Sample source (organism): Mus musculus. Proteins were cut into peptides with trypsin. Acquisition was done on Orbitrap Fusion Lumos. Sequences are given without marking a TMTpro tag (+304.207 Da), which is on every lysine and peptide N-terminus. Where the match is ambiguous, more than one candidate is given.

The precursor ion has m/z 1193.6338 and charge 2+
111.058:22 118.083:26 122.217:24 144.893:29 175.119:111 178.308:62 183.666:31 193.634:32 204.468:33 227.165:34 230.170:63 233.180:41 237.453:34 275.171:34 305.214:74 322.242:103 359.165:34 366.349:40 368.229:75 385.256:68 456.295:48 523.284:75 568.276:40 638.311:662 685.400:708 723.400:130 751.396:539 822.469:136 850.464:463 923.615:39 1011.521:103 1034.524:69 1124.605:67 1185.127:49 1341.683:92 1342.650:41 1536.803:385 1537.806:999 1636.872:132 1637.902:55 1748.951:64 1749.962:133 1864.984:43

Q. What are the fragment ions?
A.
y1: 175.119
y3: 385.256
y4: 456.295
y7: 685.400
y11: 1011.521
y12: 1124.605
y16: 1536.803
y18: 1748.951
b1: 523.284
b2: 638.311
b3: 751.396
b4: 850.464
y3-NH3: 368.229
a3: 723.400
a4: 822.469
parent-NH3^2: 1185.127
whole tag: 305.214
y18 13C: 1749.962

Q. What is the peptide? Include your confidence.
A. W(+31.99)DLVPVSELGGPDGATAPIR
Posterior probability: 0.90